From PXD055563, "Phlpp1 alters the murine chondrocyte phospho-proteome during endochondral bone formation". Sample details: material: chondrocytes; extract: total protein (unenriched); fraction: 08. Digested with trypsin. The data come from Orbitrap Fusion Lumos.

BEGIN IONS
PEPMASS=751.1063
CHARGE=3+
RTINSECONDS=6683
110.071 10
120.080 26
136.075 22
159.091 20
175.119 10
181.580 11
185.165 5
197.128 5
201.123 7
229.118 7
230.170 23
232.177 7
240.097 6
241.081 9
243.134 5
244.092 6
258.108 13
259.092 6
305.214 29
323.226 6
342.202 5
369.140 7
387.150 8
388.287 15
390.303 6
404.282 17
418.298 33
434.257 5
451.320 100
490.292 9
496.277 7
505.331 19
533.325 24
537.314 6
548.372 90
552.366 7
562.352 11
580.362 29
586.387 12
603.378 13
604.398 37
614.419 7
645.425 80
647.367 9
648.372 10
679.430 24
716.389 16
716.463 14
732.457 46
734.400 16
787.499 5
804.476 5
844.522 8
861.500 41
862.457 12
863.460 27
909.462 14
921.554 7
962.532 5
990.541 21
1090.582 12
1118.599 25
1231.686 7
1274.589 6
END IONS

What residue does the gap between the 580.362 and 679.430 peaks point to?
Observed 99.068, residue mass 99.068, matched to valine (V).

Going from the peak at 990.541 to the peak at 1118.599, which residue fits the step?
It works out to 128.058, which fits glutamine (Q) (residue mass 128.059).

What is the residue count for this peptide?
14 residues.

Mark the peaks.
451.32 -> y1 | 580.36 -> y2 | 679.43 -> y3 | 921.55 -> y5 | 404.28 -> b1 | 505.33 -> b2 | 604.40 -> b3 | 732.46 -> b4 | 861.50 -> b5 | 990.54 -> b6 | 1118.60 -> b7 | 1231.69 -> b8 | 562.35 -> y2-H2O | 586.39 -> b3-H2O | 342.20 -> internal IVE | 369.14 -> internal QEE-H2O | 387.15 -> internal QEE | 305.21 -> cleaved tag

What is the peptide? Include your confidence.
{"[+304.2071]-VTVQEEQIVELVEK[+304.2071]": "secure"}

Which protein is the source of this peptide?
Kinesin-like protein KIF11 (Kif11, Q6P9P6), residues 411 to 424.

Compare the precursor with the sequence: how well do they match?
That is an error of +0.1 ppm, since the calculated m/z is 751.1062.

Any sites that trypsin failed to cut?
Count: 0.

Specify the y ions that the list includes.
y1, y2, y3 and y5.